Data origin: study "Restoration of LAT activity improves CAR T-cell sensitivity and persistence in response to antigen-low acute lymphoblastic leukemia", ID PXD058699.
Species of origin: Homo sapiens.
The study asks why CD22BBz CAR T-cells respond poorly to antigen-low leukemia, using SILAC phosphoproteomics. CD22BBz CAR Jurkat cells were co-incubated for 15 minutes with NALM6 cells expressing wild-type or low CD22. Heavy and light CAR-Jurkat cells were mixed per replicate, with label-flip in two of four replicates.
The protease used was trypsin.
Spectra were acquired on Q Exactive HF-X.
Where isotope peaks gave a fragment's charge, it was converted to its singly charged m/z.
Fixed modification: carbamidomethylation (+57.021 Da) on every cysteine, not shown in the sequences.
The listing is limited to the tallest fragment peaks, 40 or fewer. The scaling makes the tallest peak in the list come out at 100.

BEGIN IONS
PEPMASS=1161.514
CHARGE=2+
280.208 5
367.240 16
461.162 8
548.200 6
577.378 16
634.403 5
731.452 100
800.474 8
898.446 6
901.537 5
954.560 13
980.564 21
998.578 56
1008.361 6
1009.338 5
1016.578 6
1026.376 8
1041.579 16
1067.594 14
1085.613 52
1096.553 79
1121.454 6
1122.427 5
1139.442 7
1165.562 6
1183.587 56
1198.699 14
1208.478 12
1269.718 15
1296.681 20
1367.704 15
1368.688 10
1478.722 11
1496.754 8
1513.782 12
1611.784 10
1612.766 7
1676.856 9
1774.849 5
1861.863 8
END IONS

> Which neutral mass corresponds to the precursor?
2321.013 Da, found by subtracting 1.00728 from the m/z and multiplying the difference by 2.

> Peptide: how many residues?
It contains 22 residues.

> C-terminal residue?
The residue is arginine (R).

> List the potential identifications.
GSDNSSYDEALSPTS[Phospho]PGPLSVR[Label:13C(6)]
Estimated confidence: 98%
Alternatives: none

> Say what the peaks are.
[(280.208, "y2 +VR[Label:13C(6)]"), (367.240, "y3 +S"), (577.378, "y5 +PL"), (634.403, "y6 +G"), (731.452, "y7 +P"), (898.446, "y8 +S[Phospho]"), (1096.553, "y10 +PT"), (1183.587, "y11 +S"), (1296.681, "y12 +L"), (1367.704, "y13 +A"), (1496.754, "y14 +E"), (1611.784, "y15 +D"), (1774.849, "y16 +Y"), (1861.863, "y17 +S"), (461.162, "b5"), (548.200, "b6 +S"), (1026.376, "b10"), (1139.442, "b11 +L"), (800.474, "y8-H3PO4"), (901.537, "y9-H3PO4"), (998.578, "y10-H3PO4"), (1085.613, "y11-H3PO4"), (1165.562, "y11-H2O"), (1198.699, "y12-H3PO4"), (1269.718, "y13-H3PO4"), (1478.722, "y14-H2O"), (1513.782, "y15-H3PO4"), (1676.856, "y16-H3PO4"), (1008.361, "b10-H2O"), (1009.338, "b10-NH3"), (1121.454, "b11-H2O"), (1122.427, "b11-NH3"), (1208.478, "b12-H2O")]

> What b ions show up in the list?
b5, b6, b10 and b11.

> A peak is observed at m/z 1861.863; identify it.
Ion y17 is the peak at m/z 1861.863: the last 17 residues (SYDEALSPTSPGPLSVR), charge 1+.

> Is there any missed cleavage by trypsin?
No, none.